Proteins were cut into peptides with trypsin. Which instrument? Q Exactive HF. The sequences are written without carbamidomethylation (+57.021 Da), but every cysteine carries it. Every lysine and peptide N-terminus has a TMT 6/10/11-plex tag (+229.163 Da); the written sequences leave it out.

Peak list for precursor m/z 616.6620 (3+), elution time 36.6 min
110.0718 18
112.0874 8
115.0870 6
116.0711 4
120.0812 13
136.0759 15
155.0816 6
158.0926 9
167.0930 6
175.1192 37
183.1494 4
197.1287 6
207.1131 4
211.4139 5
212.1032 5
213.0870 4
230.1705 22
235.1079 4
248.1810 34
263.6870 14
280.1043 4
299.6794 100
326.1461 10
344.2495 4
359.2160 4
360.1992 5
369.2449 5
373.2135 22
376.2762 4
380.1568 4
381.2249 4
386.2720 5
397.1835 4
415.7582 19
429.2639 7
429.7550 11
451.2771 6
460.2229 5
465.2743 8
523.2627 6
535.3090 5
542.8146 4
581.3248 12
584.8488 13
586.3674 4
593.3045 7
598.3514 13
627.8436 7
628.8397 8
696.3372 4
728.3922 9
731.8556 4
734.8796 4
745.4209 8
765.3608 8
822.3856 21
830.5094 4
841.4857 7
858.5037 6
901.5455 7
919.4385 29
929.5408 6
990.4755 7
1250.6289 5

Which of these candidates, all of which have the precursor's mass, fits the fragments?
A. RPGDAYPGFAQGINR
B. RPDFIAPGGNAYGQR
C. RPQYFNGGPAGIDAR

The answer is RPDFIAPGGNAYGQR, option B.

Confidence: 0.99
Peak annotations:
175.1192  y1
360.1992  y3
523.2627  y4
765.3608  y7
822.3856  y8
919.4385  y9
460.2229  y9++
990.4755  y10
1250.6289  y12
731.8556  y14++
386.2720  b1
598.3514  b3
299.6794  b3++
745.4209  b4
373.2135  b4++
858.5037  b5
429.7550  b5++
929.5408  b6
465.2743  b6++
627.8436  b10++
158.0926  y1-NH3
581.3248  b3-NH3
728.3922  b4-NH3
830.5094  a5
901.5455  a6
155.0816  int. PG
207.1131  int. AY-CO
212.1032  int. PGG
213.0870  int. PD
235.1079  int. AY
326.1461  int. PGGN
397.1835  int. PGGNA
112.0874  Imm-R-NH3
120.0812  Imm-F
136.0759  Imm-Y
230.1705  cleaved tag